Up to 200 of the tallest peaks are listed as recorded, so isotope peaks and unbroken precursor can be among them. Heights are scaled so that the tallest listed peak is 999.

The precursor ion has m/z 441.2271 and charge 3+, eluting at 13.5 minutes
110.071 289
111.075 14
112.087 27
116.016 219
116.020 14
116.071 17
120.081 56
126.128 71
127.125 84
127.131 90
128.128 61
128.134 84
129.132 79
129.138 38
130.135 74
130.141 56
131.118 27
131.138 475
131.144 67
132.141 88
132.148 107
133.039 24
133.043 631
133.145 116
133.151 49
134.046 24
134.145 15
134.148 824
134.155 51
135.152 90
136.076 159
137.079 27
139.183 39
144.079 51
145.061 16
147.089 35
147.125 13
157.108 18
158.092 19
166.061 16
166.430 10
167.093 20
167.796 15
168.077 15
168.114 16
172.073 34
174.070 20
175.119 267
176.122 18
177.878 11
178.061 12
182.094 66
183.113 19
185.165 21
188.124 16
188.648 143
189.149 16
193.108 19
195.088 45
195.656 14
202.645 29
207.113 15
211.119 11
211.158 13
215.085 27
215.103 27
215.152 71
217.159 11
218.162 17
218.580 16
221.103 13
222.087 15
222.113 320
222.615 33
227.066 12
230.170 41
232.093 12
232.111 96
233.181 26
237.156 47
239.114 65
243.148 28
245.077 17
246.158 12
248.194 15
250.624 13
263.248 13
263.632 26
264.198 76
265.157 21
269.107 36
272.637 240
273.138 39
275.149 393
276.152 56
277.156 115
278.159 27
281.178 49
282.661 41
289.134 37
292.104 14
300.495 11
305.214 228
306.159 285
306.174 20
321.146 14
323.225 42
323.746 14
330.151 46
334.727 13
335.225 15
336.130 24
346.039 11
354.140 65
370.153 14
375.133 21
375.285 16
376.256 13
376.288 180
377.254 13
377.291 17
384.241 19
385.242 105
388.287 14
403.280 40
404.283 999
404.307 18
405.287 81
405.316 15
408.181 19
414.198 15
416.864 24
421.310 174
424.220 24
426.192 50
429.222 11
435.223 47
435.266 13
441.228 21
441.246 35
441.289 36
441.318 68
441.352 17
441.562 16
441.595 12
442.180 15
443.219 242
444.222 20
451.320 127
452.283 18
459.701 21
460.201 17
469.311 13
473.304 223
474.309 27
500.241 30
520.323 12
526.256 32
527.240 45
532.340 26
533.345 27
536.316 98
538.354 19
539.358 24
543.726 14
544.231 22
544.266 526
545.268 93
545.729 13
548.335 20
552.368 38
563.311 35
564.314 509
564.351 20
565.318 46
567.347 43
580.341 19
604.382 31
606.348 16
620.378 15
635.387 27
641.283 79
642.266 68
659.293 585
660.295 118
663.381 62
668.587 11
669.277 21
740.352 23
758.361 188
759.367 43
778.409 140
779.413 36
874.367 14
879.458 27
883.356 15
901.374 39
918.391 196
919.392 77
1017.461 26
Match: [TMTpro]-VC[Carbamidomethyl]VDTHMR (very high)
PTMs: a TMTpro tag on the N-terminus and carbamidomethylation on C2
Molecular formula: C48[13C]7H93N15[15N]2O16S2
Theoretical neutral mass: 1320.6603 Da
Error: -0.6 ppm
Share of listed intensity explained: 70%
Stretches of unproven order: none
Assigned peaks:
imm. H: 110.071
imm. H iso1: 111.075
imm. R-NH3: 112.087
reporter ion: 126.128
reporter ion: 127.125
reporter ion: 127.131
reporter ion: 128.128
reporter ion: 128.134
reporter ion: 129.132
reporter ion: 129.138
reporter ion: 130.135
reporter ion: 130.141
reporter ion: 131.138
reporter ion: 131.144
reporter ion: 132.141
reporter ion: 132.148
imm. C(cam): 133.043
reporter ion: 133.145
reporter ion: 133.151
imm. C(cam) iso1: 134.046
reporter ion: 134.145
reporter ion: 134.148
reporter ion: 134.155
reporter ion: 135.152
y1-H2O: 157.108
y1-NH3: 158.092
y1: 175.119
y1 iso1: 176.122
internal-TH-CO: 211.119
internal-VD: 215.103
internal-TH-H2O: 221.103
y3 2+: 222.113
y3 2+ iso1: 222.615
internal-TH: 239.114
y4-H2O 2+: 263.632
internal-HM: 269.107
y4 2+: 272.637
y4 2+ iso1: 273.138
y2-NH3: 289.134
cleaved tag: 305.214
y2: 306.159
y5-H2O 2+: 321.146
y5 2+: 330.151
internal-DTH-H2O: 336.130
internal-DTH: 354.140
internal-THM: 370.153
internal-C[Carbamidomethyl]VD: 375.133
a1: 376.288
a1 iso1: 377.291
b1: 404.283
b1 iso1: 405.287
y3-NH3: 426.192
precursor-H2O 3+: 435.223
precursor 3+: 441.228
y3: 443.219
y3 iso1: 444.222
y7 2+: 459.701
y7 2+ iso1: 460.201
y4-H2O: 526.256
y4-NH3: 527.240
a2: 536.316
y4: 544.266
y4 iso1: 545.268
b2: 564.314
b2 iso1: 565.318
a3: 635.387
y5-H2O: 641.283
y5-NH3: 642.266
y5: 659.293
y5 iso1: 660.295
b3: 663.381
y6-H2O: 740.352
y6: 758.361
y6 iso1: 759.367
b4: 778.409
b4 iso1: 779.413
b5: 879.458
y7-NH3: 901.374
y7: 918.391
y7 iso1: 919.392

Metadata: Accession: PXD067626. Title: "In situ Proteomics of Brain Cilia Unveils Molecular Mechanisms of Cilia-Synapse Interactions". Sample origin: Mus musculus. The digest was prepared with trypsin. For these spectra the fragmentation method was HCD.